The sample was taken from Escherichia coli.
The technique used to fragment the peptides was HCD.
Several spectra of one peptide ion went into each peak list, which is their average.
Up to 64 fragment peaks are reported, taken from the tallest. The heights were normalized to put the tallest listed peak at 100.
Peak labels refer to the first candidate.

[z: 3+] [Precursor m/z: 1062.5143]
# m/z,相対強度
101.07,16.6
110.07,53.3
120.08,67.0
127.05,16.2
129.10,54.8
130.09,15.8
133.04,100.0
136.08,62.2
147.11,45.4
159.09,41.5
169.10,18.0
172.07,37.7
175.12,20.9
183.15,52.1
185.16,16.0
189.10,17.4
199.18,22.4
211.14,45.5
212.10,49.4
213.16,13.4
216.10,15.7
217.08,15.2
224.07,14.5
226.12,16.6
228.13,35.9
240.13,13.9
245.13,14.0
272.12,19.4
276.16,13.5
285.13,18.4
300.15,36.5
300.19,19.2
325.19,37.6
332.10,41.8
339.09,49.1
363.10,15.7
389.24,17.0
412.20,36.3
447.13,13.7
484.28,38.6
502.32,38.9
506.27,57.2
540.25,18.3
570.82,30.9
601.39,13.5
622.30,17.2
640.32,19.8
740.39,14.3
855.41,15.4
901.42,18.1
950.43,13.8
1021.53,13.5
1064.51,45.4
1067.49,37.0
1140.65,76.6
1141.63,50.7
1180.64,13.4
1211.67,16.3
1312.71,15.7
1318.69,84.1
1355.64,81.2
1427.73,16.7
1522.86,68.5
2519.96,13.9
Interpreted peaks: y1 147.11; y2 276.16; y3 389.24; y4 502.32; y5 601.39; y9 1140.65; y9²⁺ 570.82; y10 1211.67; y11 1312.71; y13 1522.86; y1-H2O 129.10; y1-NH3 130.09; internal C(cam)DS 363.10; internal PWQ 412.20; internal PWQQ 540.25; immonium Q 101.07; immonium H 110.07; immonium F 120.08; immonium C(cam) 133.04; immonium W 159.09
Sequences that fit:
* GN(deam)C(cam)DSEVDQM(ox)LLHFPITAPWQQVLLEK	low
* GNC(cam)DSEVDQ(deam)M(ox)LLHFPITAPWQQVLLEK	very low
These differ only in where the modification sits.
Taxon: Escherichia coli